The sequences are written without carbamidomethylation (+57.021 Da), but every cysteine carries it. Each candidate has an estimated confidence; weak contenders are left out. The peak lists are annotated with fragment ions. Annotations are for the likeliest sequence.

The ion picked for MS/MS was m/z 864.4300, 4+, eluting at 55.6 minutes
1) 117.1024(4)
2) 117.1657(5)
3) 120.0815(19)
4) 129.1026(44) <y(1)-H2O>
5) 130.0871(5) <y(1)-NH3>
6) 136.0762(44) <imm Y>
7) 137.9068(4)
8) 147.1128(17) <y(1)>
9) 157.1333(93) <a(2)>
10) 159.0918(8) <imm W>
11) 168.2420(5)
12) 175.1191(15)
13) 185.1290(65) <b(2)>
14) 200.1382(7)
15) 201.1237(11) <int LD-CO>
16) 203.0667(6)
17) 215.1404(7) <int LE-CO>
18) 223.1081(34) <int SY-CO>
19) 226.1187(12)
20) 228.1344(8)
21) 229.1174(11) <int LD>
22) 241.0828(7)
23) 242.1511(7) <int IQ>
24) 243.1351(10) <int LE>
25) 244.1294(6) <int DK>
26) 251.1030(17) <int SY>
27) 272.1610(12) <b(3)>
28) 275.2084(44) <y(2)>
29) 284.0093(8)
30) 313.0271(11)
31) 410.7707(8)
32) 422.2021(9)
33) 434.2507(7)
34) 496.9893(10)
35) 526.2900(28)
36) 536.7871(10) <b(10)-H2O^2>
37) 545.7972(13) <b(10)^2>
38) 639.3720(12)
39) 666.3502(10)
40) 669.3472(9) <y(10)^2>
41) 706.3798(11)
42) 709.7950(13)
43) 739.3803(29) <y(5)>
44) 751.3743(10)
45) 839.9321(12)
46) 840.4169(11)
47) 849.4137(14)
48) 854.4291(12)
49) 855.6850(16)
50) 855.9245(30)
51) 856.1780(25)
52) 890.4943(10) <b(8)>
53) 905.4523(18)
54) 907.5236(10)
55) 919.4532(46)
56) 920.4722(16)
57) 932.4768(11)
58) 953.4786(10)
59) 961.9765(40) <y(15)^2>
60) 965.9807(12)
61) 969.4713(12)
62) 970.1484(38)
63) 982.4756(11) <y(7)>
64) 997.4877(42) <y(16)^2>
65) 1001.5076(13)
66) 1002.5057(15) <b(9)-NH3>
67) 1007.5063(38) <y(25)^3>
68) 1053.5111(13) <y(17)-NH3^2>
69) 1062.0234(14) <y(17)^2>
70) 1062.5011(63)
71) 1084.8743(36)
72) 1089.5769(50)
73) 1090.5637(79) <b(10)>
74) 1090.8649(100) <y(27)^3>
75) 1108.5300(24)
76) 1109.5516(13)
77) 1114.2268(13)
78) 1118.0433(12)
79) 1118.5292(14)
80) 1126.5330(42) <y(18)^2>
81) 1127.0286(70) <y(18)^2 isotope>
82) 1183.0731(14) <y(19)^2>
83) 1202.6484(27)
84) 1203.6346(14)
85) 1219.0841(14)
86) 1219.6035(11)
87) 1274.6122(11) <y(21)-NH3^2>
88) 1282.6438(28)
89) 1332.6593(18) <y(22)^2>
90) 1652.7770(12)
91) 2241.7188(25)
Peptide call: LASYLDKVQ[Deamidated]ALEEANNDLENKIQDWYDKK
Probability: 99%
Elemental formula: C153H236N38O53
Monoisotopic mass: 3453.6940 Da
Precursor error: -0.9 ppm
Intensity explained: 53%
Protein: Keratin, type I cytoskeletal 9 (KRT9, P35527)
Position in protein: 164-192
Species: Homo sapiens
Order not shown by the fragments: L1-A2, L5-K7, Q9-A10, N15-E19, N20-I22, Q23-D24, W25-D27

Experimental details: Source species: Homo sapiens. The peptides come from proteins digested with trypsin. Peptides were fragmented with HCD.